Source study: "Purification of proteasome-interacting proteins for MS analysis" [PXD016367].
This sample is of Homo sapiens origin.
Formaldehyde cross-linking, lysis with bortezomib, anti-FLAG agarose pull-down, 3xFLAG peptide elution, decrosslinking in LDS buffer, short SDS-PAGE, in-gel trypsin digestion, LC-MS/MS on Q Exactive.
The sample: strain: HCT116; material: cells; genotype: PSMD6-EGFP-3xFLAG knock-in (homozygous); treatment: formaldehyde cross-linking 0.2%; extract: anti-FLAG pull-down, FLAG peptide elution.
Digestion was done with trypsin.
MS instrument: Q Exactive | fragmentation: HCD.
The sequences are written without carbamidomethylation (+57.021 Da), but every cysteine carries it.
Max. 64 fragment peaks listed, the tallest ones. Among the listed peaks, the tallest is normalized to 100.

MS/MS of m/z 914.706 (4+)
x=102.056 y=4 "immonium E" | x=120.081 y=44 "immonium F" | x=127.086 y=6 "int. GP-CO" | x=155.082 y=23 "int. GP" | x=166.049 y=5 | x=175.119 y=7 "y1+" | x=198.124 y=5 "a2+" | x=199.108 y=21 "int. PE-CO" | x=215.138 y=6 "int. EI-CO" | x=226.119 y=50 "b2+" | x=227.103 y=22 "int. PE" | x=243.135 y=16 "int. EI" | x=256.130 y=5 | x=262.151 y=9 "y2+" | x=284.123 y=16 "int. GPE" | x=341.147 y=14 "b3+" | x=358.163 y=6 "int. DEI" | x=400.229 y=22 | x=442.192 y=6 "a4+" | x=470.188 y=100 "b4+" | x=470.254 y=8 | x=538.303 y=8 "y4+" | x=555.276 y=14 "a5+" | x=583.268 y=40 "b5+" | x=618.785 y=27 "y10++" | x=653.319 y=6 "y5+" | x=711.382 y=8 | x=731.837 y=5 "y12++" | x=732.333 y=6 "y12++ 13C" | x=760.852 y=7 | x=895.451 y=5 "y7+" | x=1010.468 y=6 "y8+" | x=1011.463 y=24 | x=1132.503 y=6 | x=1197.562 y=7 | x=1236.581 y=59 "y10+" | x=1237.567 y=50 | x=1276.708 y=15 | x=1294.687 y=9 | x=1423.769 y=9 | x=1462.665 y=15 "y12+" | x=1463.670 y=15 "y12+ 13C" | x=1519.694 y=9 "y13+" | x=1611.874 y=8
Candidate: [Delta:H(2)C(2)]-AQDEIPALSVSRPQTGLSFLGPEPEDLEDLYSR, about even